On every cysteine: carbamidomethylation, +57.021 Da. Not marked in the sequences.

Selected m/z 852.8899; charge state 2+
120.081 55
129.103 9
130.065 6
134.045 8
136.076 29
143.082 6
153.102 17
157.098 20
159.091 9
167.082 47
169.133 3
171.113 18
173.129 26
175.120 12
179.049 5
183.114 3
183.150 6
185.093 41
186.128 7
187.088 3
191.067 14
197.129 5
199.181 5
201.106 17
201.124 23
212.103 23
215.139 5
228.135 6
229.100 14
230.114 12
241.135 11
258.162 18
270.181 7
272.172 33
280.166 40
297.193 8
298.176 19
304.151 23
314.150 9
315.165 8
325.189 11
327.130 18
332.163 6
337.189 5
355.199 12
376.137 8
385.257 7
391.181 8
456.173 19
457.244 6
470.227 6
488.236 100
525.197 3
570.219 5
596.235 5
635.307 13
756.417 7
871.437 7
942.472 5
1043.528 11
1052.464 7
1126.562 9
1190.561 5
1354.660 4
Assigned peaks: 134.045 = y1+, 191.067 = y2+, 304.151 = y3+, 391.181 = y4+, 488.236 = y5+, 635.307 = y6+, 143.082 = b2+, 230.114 = b3+, 457.244 = b5+, 470.227 = y5-H2O+, 212.103 = b3-H2O+, 325.189 = b4-H2O+, 1052.464 = b11-H2O+, 280.166 = internal PSL-H2O, 298.176 = internal PSL, 314.150 = internal FPS-H2O, 315.165 = internal SIN, 327.130 = internal PND, 332.163 = internal FPS, 355.199 = internal PSLG, 456.173 = internal PNDE, 120.081 = Imm-F
Likeliest peptide: AASINPNDESAFPSLGN(deam)
Probability correct: 99%
Next best: -
Elemental formula: C72H109N19O29 | Theoretical neutral mass: 1703.7639 Da | Precursor error: +0.8 ppm | Cleavages seen: 9 of 16 | Source protein: Hyaluronan/mRNA-binding protein domain-containing protein (SMACR_05296, A0A8S8ZNC7) | Position in protein: 304-320 | Observed mass: 1703.765 Da | Order taken from the database: I4-N5, P6-A11

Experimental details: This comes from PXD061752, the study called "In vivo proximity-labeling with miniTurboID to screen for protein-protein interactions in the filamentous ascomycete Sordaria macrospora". The sample was taken from Sordaria macrospora. Experimental condition: material: mycelium, biotin affinity-enriched proteins; medium: Biomalt maize medium. Proteolysis was carried out with trypsin. The experiment used Q Exactive HF as its mass spectrometer. Where isotope peaks gave a fragment's charge, it was converted to its singly charged m/z.